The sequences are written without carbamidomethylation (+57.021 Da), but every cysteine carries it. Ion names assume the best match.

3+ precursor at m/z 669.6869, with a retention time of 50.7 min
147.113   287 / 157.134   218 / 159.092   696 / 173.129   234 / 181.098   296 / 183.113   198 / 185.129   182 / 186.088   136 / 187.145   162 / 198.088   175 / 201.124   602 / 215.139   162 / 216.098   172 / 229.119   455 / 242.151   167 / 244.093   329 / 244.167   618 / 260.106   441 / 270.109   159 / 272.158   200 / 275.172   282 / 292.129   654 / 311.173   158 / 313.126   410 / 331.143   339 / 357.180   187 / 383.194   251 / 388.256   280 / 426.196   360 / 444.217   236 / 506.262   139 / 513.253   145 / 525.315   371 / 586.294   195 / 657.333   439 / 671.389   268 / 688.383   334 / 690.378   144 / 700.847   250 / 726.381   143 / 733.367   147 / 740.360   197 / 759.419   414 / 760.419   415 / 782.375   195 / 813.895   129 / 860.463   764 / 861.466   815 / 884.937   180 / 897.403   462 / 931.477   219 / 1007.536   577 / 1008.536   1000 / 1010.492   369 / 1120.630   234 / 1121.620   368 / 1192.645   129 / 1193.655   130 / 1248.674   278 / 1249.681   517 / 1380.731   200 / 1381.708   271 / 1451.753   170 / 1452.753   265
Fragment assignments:
* 147.113 = y1
* 275.172 = y3
* 388.256 = y4
* 525.315 = y5
* 688.383 = y6
* 759.419 = y7
* 860.463 = y8
* 1007.536 = y9
* 1120.630 = y10
* 1248.674 = y12
* 229.119 = b2
* 357.180 = b3
* 444.217 = b4
* 426.196 = b4-H2O
* 201.124 = a2
* 242.151 = internal GAL
* 260.106 = internal AMG
* 331.143 = internal AMGA
* 861.466 = y8 isotope
Top hit: IDQSIAMGALFTAYHLGAK (0.99)
PTMs: none | Calculated monoisotopic mass: 2006.0295 Da | Intensity explained: 37% | Bond coverage: 13 of 18 | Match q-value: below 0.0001 | Neutral mass: 2006.039 Da | Stretches of unproven order: I1-D2, I5-M7, G8-A9, G17-A18

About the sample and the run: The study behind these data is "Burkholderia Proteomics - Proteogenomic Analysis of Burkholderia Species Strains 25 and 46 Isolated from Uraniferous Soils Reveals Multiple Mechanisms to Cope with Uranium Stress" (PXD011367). Biological source: Burkholderia sp. H5.7(2011). Recorded for this sample: strain: SRS-46; genome: SAMN08567954; material: cells; treatment: untreated (no uranium); dose: 0 µM uranium; time: 1 day; medium: 4 M medium with 0.04% yeast extract. Digest: trypsin. The instrument was Q Exactive.